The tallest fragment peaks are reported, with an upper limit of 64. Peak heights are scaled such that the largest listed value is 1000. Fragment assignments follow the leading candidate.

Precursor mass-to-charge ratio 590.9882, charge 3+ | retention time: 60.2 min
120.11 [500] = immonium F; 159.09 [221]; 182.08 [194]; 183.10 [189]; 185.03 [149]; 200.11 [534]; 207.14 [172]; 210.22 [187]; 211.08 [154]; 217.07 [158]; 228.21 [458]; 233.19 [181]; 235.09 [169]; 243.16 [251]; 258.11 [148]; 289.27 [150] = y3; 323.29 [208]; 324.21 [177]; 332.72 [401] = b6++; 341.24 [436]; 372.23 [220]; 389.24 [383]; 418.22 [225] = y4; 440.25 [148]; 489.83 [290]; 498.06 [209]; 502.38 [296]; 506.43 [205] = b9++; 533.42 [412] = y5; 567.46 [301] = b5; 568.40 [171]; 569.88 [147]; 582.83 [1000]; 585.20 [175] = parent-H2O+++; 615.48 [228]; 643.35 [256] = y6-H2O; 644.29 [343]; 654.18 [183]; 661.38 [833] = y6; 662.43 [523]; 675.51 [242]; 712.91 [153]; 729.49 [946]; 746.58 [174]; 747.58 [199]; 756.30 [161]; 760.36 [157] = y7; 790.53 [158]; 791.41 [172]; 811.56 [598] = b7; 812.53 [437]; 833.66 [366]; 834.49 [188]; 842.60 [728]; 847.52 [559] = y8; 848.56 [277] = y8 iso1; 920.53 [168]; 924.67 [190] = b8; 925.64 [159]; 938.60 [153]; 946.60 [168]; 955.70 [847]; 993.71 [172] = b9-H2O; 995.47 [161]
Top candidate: VTRPLPFLSVQDEGGR
Reliability: very high, 99%
Other contenders: -
Modified residues: none
Error: +0.2 ppm
Explained intensity: 28%
Cleavages seen: 9 of 15
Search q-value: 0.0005
Protein: Non-specific serine/threonine protein kinase (TGME49_313900, S8GBZ5)
Position in protein: 1935-1950
Protein's organism: Toxoplasma gondii
Residues the ladder does not order: V1-L5, G14-R16

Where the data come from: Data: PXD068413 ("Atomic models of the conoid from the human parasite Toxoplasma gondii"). This sample is of Toxoplasma gondii origin. Peptides were generated by digestion with trypsin. Instrument | Orbitrap Eclipse. The fragment scans are low resolution (about ±0.5 m/z).